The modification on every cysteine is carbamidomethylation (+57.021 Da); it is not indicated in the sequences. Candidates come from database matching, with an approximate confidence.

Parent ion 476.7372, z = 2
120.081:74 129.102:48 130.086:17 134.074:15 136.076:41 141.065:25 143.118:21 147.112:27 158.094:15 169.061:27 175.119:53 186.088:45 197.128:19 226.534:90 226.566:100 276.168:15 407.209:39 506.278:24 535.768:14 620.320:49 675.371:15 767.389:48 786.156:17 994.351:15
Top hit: ANFNVMTR (confident)
Modified residues: none
Molecular formula: C40H65N13O12S
Calculated mass: 951.4596 Da
Precursor mass error: +0.2 ppm
Matched intensity: 46%
Bond coverage: 6 of 7
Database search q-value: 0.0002
Protein match: Mo25 protein (FOMPIDRAFT_1025982, S8EZG6)
Observed mass: 951.460 Da
Stretches of unproven order: A1-N2
Peaks accounted for: 175.119 y1; 276.168 y2; 407.209 y3; 506.278 y4; 620.320 y5; 767.389 y6; 186.088 b2; 169.061 b2-NH3; 158.094 a2; 120.081 imm F

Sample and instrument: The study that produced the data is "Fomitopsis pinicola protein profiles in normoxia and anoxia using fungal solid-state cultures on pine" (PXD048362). Organism: Fomitopsis pinicola. Proteolysis was carried out with trypsin. Which instrument? Orbitrap Exploris 480.